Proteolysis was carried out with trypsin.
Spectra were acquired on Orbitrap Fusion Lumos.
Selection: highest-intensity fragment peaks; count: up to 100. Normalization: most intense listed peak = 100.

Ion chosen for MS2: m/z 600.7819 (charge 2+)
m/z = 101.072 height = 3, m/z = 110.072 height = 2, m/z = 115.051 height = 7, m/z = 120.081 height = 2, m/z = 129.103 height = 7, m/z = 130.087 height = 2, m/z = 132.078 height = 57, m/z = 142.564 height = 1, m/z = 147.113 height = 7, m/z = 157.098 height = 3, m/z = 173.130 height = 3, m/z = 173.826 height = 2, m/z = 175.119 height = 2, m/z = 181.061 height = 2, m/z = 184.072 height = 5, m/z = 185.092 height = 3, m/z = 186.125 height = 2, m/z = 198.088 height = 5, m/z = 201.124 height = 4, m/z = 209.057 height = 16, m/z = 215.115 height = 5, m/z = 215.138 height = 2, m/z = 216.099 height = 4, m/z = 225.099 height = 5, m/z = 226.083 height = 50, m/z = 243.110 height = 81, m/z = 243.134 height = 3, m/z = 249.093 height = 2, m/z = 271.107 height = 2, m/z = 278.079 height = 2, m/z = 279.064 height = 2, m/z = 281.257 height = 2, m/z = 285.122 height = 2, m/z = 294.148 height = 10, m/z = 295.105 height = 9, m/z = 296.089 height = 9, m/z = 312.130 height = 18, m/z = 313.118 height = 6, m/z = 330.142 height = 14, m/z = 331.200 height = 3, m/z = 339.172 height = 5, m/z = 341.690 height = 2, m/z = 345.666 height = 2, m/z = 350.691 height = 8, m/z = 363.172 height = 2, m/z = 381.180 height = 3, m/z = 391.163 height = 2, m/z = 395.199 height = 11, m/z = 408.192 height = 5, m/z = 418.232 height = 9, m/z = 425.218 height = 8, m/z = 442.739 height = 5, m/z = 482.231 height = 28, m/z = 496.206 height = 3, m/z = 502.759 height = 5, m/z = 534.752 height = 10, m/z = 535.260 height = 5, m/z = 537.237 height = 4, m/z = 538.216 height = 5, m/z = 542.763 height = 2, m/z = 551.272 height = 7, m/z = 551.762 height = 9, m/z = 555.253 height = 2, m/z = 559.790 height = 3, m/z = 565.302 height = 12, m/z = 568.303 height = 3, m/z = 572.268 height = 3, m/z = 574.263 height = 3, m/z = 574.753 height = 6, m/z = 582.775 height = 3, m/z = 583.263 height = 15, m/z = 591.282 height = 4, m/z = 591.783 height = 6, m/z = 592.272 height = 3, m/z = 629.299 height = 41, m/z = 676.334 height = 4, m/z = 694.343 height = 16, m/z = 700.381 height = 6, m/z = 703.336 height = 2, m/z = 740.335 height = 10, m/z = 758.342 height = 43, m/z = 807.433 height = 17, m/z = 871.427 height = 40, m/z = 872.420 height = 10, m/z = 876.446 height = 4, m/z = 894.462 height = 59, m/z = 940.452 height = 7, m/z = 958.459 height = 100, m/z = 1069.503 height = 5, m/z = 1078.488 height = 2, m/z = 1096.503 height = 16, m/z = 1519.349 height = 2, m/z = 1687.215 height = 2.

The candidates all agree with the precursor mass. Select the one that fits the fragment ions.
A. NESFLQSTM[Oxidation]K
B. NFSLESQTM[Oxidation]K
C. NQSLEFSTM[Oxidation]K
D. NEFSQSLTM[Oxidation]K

The answer is C.

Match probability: 0.99
Peak annotations: 147.113 = y(1), 294.148 = y(2), 395.199 = y(3), 482.231 = y(4), 629.299 = y(5), 758.342 = y(6), 871.427 = y(7), 958.459 = y(8), 243.110 = b(2), 330.142 = b(3), 572.268 = b(5), 129.103 = y(1)-H2O, 130.087 = y(1)-NH3, 331.200 = y(3)-CH4SO, 418.232 = y(4)-CH4SO, 565.302 = y(5)-CH4SO, 694.343 = y(6)-CH4SO, 740.335 = y(6)-H2O, 807.433 = y(7)-CH4SO, 894.462 = y(8)-CH4SO, 940.452 = y(8)-H2O, 534.752 = y(9)-H2O 2+, 225.099 = b(2)-H2O, 226.083 = b(2)-NH3, 312.130 = b(3)-H2O, 313.118 = b(3)-NH3, 425.218 = b(4)-H2O, 215.115 = a(2), 591.783 = precursor-H2O 2+, 592.272 = precursor-NH3 2+, 173.130 = internal SL-CO, 198.088 = internal QS-H2O, 201.124 = internal SL, 215.138 = internal LE-CO, 216.099 = internal QS, 243.134 = internal LE, 249.093 = internal TM[Oxidation], 101.072 = immonium Q, 120.081 = immonium F